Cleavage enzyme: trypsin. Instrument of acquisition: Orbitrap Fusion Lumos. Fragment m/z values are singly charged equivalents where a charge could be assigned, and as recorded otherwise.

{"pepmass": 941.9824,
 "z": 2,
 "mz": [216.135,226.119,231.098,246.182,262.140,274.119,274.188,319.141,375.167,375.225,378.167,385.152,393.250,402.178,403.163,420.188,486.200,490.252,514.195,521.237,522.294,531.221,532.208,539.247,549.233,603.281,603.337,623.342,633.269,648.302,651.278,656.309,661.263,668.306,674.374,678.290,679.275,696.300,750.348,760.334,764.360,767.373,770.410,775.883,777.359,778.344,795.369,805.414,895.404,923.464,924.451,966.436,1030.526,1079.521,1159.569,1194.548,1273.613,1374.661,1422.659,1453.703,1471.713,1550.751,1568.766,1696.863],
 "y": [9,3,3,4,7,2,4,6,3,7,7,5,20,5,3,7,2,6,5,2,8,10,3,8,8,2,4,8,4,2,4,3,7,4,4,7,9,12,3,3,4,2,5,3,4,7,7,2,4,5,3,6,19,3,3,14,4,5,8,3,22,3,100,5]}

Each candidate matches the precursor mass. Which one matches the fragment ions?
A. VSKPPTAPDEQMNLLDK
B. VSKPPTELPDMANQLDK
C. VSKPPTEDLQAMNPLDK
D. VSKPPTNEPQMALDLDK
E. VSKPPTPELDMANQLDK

D
Matches among the b and y ions: 7 for A, 7 for B, 7 for C, 13 for D and 7 for E.

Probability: 99%
Peaks accounted for: 1568.766: y(14) | 1471.713: y(13) | 1030.526: y(9) | 216.135: int. SK | 539.247: int. PPTNE | 375.225: y(3) | 262.140: y(2) | 490.252: y(4) | 1696.863: y(15) | 1374.661: y(12) | 1273.613: y(11) | 603.337: y(5) | 674.374: y(6) | 1550.751: y(14)-H2O | 1453.703: y(13)-H2O | 226.119: int. PQ | 656.309: int. PQMALD | 775.883: y(14)-H2O^2 | 1159.569: y(10) | 486.200: int. EPQM | 805.414: y(7)